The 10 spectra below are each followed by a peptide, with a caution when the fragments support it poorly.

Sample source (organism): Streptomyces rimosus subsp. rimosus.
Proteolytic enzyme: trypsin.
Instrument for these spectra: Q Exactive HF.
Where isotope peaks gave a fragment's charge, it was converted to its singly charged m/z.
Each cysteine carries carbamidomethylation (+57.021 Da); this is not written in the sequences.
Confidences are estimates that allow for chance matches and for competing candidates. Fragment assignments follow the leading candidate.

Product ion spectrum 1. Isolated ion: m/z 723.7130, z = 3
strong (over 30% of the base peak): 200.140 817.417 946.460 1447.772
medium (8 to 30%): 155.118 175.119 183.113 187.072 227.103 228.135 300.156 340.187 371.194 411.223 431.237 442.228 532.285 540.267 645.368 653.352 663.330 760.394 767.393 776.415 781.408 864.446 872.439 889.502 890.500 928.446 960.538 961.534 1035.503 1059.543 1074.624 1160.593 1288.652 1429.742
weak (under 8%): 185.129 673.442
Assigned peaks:
  817.417 y7
  946.460 y8
  200.140 a2
  645.368 y5
  540.267 int PELAE
  1160.593 y10
  532.285 y4
  175.119 y1
  340.187 int LPE
  1059.543 y9
  227.103 int PE
  300.156 int LEG
  653.352 int PELAEI
  1288.652 y11
  228.135 b2
  760.394 y6
  371.194 int EIQ
  431.237 y3
  411.223 int PELA
  928.446 y8-H2O
  767.393 b7
  442.228 int AEIQ
  187.072 int EG
  185.129 int LA
Ranking:
* NLPELAEIQTLEGDLTQQR via the M+1 peak - 99%
Formula: C92H154N26O34; Share of listed intensity explained: 60%

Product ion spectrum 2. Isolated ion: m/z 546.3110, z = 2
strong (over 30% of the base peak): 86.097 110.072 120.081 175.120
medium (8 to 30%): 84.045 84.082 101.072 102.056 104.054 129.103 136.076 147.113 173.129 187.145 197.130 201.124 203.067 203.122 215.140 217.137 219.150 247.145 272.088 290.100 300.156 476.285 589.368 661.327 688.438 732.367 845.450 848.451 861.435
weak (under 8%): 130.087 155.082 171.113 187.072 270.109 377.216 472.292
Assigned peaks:
  86.097 L/I immonium
  175.120 y1
  589.368 y5
  688.438 y6
  476.285 y4
  203.067 b2
  272.088 b3-H2O
  290.100 b3
  377.216 y3
Ranking:
* SDSLVLVTTR via the M+1 peak - 99%
Formula: C46H83N13O17; Share of listed intensity explained: 34%

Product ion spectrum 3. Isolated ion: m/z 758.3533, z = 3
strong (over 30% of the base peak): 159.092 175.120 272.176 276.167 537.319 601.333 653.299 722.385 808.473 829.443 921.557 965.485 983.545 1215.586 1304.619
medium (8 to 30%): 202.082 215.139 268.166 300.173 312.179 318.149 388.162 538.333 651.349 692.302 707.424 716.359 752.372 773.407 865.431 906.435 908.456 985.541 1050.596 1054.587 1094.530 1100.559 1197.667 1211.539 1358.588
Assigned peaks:
  159.092 W immonium
  175.120 y1
  965.485 y8
  722.385 y6
  651.349 y5
  1094.530 y9
Ranking:
* YQTGVGMVSANAEGWALYAER - 90%
Formula: C100H149N27O32S; Precursor mass error: -8.9 ppm; Share of listed intensity explained: 19%
Probably mixed in: SNWIVWQFTNDEVPDEHR, charge 3, m/z 758.02; its peaks: b2 202.082, y2 312.179, b3 388.162, y5 653.299, y6 752.372, y10 1211.539

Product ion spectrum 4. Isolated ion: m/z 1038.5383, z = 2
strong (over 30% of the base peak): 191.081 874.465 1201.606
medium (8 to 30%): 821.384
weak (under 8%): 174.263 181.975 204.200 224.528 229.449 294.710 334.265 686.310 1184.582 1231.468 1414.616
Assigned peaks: none
Ranking: unidentified

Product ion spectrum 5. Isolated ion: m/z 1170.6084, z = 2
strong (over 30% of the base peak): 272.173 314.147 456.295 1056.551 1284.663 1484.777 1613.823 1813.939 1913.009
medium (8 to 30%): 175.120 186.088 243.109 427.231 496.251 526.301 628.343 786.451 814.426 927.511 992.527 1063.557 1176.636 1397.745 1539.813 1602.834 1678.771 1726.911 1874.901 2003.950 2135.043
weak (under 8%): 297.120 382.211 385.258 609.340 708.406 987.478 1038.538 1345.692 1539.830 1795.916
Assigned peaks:
  1813.939 y16
  1284.663 y11
  1613.823 y14
  1484.777 y13
  314.147 b3
  1913.009 y17
  456.295 y4
  1056.551 y9
  272.173 y2
  427.231 b4
  1726.911 y15
  814.426 y7
  628.343 y6
  1397.745 y12
  927.511 y8
  175.120 y1
  186.088 b2
  526.301 b5
  243.109 int NQ
  1795.916 y16-H2O
  385.258 y3
  297.120 b3-NH3
  708.406 b7-H2O
Ranking:
* ANQIVSLESILDELWGDALPR via the M+1 peak - 90%
Formula: C104H167N27O34; Share of listed intensity explained: 81%

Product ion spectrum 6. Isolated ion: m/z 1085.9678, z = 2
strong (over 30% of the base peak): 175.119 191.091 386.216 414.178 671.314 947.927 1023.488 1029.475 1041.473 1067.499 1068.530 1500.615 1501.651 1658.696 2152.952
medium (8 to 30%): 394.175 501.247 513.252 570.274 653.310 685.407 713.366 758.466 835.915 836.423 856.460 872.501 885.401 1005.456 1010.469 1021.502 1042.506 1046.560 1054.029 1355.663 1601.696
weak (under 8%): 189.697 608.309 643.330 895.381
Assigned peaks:
  386.216 y4
  414.178 b3
  1500.615 y16
  1658.696 y18
  671.314 b6
  175.119 y1
  947.927 y20²⁺
  1029.475 y11
  513.252 b4
  1601.696 y17
  570.274 b5
  653.310 b6-H2O
  501.247 y5
  885.401 y9
Ranking:
* FEHVGTPSGDDGSPASEDGPGR - 90%
Formula: C89H131N27O37; Precursor mass error: +0.5 ppm; Share of listed intensity explained: 52%; Termini: one end was not made by the enzyme

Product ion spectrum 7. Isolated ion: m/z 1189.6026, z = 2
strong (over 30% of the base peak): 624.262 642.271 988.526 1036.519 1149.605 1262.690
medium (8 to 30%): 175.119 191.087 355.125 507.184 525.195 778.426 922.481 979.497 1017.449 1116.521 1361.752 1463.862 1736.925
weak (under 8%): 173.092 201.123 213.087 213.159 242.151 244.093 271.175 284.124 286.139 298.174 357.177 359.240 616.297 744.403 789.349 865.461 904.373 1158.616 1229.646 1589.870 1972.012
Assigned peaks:
  1036.519 y12
  624.262 b7-H2O
  1262.690 y14
  1149.605 y13
  642.271 b7
  979.497 y11
  355.125 b4
  175.119 y1
  525.195 b6-H2O
  1736.925 y18
  1361.752 y15
  922.481 y10
  778.426 y8
  1017.449 b10
  1116.521 b11
  865.461 y9
  789.349 b8
  359.240 y3
  1589.870 y17
  271.175 y2-NH3
  201.123 int TV
  213.159 int LV
  904.373 b9
Ranking:
* AN[-17.0265]DASTVFDLVILGGGSGGYAAALR - 70%
* another sequence or form - 30%

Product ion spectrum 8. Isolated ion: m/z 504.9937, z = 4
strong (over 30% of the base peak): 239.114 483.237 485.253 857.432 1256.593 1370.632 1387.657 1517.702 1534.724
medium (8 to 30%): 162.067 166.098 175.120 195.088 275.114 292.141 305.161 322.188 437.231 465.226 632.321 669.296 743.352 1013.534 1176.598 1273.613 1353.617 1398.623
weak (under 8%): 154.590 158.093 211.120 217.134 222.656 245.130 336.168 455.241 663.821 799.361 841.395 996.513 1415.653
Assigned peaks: none
Ranking: no reliable match

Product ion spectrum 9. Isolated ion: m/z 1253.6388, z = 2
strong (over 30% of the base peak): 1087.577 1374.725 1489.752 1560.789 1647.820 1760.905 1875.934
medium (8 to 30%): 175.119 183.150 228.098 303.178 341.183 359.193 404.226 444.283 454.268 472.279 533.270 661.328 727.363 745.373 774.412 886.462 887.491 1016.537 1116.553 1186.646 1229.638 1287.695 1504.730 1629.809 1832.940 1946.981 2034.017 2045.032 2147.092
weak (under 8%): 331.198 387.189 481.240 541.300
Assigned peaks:
  1647.820 y16
  1560.789 y15
  1875.934 y18
  1489.752 b16
  1087.577 y10
  1374.725 y13
  1760.905 y17
  887.491 y8
  2034.017 y20
  774.412 y7
  661.328 y6
  1186.646 y11
  1016.537 b11
  341.183 b4-H2O
  1287.695 y12
  359.193 b4
  1946.981 y19
  404.226 y4
  533.270 y5
  745.373 b8
  2147.092 y21
  228.098 b3-H2O
  472.279 b5
  1629.809 y16-H2O
  175.119 y1
  727.363 b8-H2O
  454.268 b5-H2O
  303.178 y3
  444.283 a5
  387.189 int LSAD
  331.198 a4
  541.300 b6-H2O
Ranking:
* ASSLLSADLSADSTVAELLQETGAR via the M+1 peak - 99%
Formula: C104H177N29O42; Share of listed intensity explained: 88%

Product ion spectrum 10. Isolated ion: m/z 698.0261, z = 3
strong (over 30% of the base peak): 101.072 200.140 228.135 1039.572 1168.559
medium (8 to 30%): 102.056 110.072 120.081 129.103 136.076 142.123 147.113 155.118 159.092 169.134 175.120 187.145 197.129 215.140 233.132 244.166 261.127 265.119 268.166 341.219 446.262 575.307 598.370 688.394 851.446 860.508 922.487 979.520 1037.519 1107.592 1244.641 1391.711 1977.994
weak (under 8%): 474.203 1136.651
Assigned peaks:
  101.072 Q immonium
  110.072 H immonium
  136.076 Y immonium
  268.166 b3-H2O
  1244.641 y10
  187.145 a2
  1107.592 y9
  159.092 W immonium
  120.081 F immonium
  1391.711 y11
  129.103 y1-H2O
  147.113 y1
  979.520 y8
  215.140 b2
  197.129 b2-H2O
  1977.994 y16
  474.203 int TADW
Ranking:
* ITADWLFHQYTSRPLDK via the M+1 peak - 90%
Formula: C97H143N25O27; Share of listed intensity explained: 41%